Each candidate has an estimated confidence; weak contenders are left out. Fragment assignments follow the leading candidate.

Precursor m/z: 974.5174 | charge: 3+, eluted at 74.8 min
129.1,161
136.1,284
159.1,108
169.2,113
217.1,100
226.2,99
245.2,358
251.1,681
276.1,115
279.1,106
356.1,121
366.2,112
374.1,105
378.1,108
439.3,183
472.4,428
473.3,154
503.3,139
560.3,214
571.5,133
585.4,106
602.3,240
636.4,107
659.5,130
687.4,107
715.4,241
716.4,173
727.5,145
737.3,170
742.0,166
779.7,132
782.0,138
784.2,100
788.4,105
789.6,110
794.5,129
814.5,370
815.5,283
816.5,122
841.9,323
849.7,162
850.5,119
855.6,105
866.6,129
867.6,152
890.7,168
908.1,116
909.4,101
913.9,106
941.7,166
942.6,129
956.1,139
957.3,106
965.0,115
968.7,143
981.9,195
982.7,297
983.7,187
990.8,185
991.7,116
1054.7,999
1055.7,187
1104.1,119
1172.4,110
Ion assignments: [(276.1, "y2 +EK"), (472.4, "y4 +PV"), (585.4, "y5 +L"), (1054.7, "y19++"), (715.4, "b6"), (814.5, "b7 +V"), (982.7, "b9 +PA"), (129.1, "y1-H2O"), (560.3, "b5-H2O"), (968.7, "precursor-H2O+++"), (136.1, "immonium Y"), (473.3, "y4 M+1")]
Putative IDs:
1. GYEEVHVPALKPKPFGSEEQ[Deamidated]LLPVEK, 0.85
2. other, 0.15
Modifications: deamidation on Q20; Elemental formula: C135H209N31O41; Theoretical neutral mass: 2920.5222 Da; Explained intensity: 30%; Bond coverage: 6 of 25; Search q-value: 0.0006; Measured neutral mass: 2920.530 Da; Residues the ladder does not order: G1-H6, P8-A9, L10-L21, P23-V24, E25-K26

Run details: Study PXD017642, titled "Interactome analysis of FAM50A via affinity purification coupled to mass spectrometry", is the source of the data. Organism of origin: Homo sapiens. Conditions of this sample: strain: HEK-293T/17; material: cells, whole-cell extract; extract: streptavidin affinity purification, on-bead tryptic digest. Cleavage enzyme: trypsin. The peptide ions were fragmented by HCD; the mass spectrometer was Orbitrap Fusion. The fragment scans are low resolution (about ±0.5 m/z).